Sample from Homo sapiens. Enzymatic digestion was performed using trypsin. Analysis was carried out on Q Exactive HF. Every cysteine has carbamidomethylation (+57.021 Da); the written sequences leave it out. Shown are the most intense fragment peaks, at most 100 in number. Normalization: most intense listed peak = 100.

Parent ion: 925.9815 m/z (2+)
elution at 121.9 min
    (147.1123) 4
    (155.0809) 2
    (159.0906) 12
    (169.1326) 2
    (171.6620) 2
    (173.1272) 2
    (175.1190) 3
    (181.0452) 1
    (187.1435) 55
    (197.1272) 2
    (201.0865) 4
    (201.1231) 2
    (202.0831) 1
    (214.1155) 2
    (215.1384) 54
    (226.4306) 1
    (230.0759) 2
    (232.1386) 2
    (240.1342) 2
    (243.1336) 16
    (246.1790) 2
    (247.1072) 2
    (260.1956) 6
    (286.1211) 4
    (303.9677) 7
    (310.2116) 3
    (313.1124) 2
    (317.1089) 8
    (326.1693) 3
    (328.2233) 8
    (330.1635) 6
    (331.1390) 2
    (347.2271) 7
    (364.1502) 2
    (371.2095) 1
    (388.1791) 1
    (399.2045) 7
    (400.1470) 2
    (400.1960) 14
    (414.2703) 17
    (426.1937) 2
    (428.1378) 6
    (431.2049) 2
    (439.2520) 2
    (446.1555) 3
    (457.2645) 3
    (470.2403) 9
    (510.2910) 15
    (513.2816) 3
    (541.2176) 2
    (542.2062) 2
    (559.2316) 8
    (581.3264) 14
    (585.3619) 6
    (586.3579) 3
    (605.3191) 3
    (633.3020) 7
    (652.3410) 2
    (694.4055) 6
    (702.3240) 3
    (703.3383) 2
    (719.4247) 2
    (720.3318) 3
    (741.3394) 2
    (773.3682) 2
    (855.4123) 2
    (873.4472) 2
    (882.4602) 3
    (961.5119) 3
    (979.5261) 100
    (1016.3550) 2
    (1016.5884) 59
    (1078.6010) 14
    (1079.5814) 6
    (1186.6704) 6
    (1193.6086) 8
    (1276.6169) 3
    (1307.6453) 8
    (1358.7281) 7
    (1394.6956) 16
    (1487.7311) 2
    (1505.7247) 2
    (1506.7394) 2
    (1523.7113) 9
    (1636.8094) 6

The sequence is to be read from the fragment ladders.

The neutral mass is 1849.948 Da for the 2+ precursor at m/z 925.9815.

y ladder from the C-terminus, baseline water + proton = 19.018:
y1 147.1123: +128.0945 = K
y2 260.1956: +113.0833 = L/I
y3 347.2271: +87.0315 = S
y4 510.2910: +163.0639 = Y
y5 581.3264: +71.0354 = A
y6 694.4055: +113.0791 = L/I
y8 882.4602: +188.0547 = a gap that may be G + M (this step gives no order)
y9 979.5261: +97.0659 = P
y10 1078.6010: +99.0749 = V
y11 1193.6086: +115.0076 = D
y12 1307.6453: +114.0367 = N
y13 1394.6956: +87.0503 = S
y15 1636.8094: +242.1138 = a gap that may be E + L/I, or N + Q (this step gives no order)
Intact peptide (MH+) less the final y ion: 214.15 = a gap that may be L/I + T (this step gives no order)

Starting from a proton (1.007), the b series reads from the N-terminus:
b2 215.1384: +214.1311 = a gap that may be L/I + T (this step gives no order)
b3 328.2233: +113.0849 = L/I
b4 457.2645: +129.0412 = E
b(n) 773.3682: +316.1037 = a gap that this step does not resolve

Together the steps give <gap 214.1311>LESNDVP<gap 188.0547>LAYSLK, with each open stretch written as its mass. L = Leu or Ile.

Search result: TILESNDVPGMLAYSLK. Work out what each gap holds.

- TI: calculated 214.132, observed 214.1311
- GM: calculated 188.062, observed 188.0547
The peptide's calculated mass is 1849.950 Da.

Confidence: confident
Annotation: 147.1123 y1, 155.0809 internal PG, 173.1272 internal SL-CO, 187.1435 a2, 197.1272 b2-H2O, 201.1231 internal SL, 202.0831 internal SN, 215.1384 b2, 230.0759 internal ND, 243.1336 internal LE, 260.1956 y2, 286.1211 internal PGM, 310.2116 b3-H2O, 317.1089 internal SND, 328.2233 b3, 330.1635 internal LES, 347.2271 y3, 399.2045 internal PGML, 426.1937 internal NDVP, 439.2520 b4-H2O, 457.2645 b4, 470.2403 internal PGMLA, 510.2910 y4, 581.3264 y5, 633.3020 internal PGMLAY, 694.4055 y6, 773.3682 b7, 855.4123 b8-NH3, 882.4602 y8, 961.5119 y9-H2O, 979.5261 y9, 1078.6010 y10, 1193.6086 y11, 1307.6453 y12, 1394.6956 y13, 1487.7311 b14-NH3, 1505.7247 y14-H2O, 1506.7394 y14-NH3, 1523.7113 y14, 1636.8094 y15